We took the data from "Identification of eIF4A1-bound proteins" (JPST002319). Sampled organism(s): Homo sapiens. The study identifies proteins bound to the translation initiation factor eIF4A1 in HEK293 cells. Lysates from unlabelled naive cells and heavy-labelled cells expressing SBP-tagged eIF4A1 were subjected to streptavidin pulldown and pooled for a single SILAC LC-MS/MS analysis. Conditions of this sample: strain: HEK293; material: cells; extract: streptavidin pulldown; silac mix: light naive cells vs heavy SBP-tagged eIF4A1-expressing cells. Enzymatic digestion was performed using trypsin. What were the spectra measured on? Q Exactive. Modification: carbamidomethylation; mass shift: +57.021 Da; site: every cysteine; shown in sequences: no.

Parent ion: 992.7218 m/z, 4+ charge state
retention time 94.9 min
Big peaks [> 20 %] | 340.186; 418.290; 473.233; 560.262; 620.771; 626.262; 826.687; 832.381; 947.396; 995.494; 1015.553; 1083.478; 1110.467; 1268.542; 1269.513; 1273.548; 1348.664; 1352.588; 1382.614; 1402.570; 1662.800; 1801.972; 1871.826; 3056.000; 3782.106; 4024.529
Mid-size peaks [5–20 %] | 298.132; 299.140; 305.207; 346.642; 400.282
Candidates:
  LQAEWHDSDWILSVPAK(+8.01)LPEIEEYYDGNTSSNSR(+10.01)	tentative, 60%
Peak assignments:
- 305.207: internal-PAK(+8.01)
- 340.186: internal-LPE
- 418.290: internal-PAK(+8.01)L
- 473.233: y4
- 560.262: y5
- 626.262: b10-NH3 2+
- 832.381: y8
- 947.396: y9
- 1110.467: y10
- 1268.542: b10
- 1273.548: y11
- 1402.570: y12
- 1662.800: b14-H2O